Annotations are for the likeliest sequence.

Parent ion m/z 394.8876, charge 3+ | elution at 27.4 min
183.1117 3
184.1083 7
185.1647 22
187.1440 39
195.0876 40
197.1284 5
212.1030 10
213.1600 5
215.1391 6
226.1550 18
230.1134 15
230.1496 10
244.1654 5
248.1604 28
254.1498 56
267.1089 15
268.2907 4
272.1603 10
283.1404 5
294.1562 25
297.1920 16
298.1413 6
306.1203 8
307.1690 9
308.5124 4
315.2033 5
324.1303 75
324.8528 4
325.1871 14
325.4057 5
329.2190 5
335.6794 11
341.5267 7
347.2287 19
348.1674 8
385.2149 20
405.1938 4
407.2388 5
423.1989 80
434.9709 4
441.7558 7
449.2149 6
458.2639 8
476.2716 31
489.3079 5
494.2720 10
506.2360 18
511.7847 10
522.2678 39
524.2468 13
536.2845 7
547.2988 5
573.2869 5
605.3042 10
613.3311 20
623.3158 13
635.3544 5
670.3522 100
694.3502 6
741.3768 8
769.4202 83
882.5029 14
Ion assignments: 248.1604 y2 +TK, 347.2287 y3 +V, 476.2716 y4 +E, 613.3311 y5 +H, 307.1690 y5++, 670.3522 y6 +G, 335.6794 y6++, 769.4202 y7 +V, 385.2149 y7++, 882.5029 y8 +I, 441.7558 y8++, 230.1496 y2-H2O, 329.2190 y3-H2O, 458.2639 y4-H2O, 511.7847 y10-H2O++, 547.2988 y11-H2O++, 283.1404 b4-H2O, 212.1030 internal-AGT-H2O, 230.1134 internal-AGT, 254.1498 internal-GTI-H2O, 272.1603 internal-GTI, 294.1562 internal-VGH, 306.1203 internal-GHE-H2O, 324.1303 internal-GHE, 407.2388 internal-IVGH, 423.1989 internal-VGHE
Top candidate: AAGTIVGHEVTK
How sure: secure
Molecular formula: C51H87N15O17
Calculated monoisotopic mass: 1181.6404 Da
Intensity explained: 63%
Bonds covered: 7 of 11
Taxon: Chlorobaculum tepidum
Observed mass: 1181.641 Da

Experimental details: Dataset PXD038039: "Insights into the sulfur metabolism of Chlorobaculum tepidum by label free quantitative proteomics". The sample analysed here came from Chlorobaculum tepidum TLS. Sample conditions: material: extracellular sulfur globules; time: 20 hours post incubation. Proteolysis was carried out with trypsin. The fragmentation method was HCD.